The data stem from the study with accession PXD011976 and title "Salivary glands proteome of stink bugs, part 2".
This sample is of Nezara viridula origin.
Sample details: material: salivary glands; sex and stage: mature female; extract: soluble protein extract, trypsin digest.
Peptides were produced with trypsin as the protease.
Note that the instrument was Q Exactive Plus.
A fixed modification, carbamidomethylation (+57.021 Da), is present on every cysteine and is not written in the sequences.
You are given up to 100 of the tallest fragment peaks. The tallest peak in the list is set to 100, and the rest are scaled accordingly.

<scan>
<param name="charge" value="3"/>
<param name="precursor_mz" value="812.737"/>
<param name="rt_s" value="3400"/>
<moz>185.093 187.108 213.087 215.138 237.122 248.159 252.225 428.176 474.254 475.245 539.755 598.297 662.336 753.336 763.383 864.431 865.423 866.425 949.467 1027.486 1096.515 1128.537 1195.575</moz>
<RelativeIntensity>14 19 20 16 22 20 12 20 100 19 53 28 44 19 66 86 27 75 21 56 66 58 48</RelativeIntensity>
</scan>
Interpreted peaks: 248.159 y_2 | 474.254 y_4 | 662.336 y_6 | 763.383 y_7 | 864.431 y_8 | 1027.486 y_9 | 1128.537 y_10 | 185.093 b_2 | 428.176 b_4 | 753.336 b_7 | 866.425 b_8 | 1096.515 b_10 | 1195.575 b_11 | 949.467 b_9-H2O | 213.087 internal PD | 215.138 internal IT
Proposed peptide: SPDQPDLITEVITYTTSTPETK
Certainty: near certain, 99%
Alternative assignments: -
Monoisotopic mass: 2435.1955 Da | Bond coverage: 13 of 21 | Source protein: Uncharacterized protein (NEZAVI_LOCUS3782, A0A9P0H2R7) | Residues the ladder does not order: S1-P2, D3-Q4, P5-L7, T9-E10, S17-T18, P19-E20, T21-K22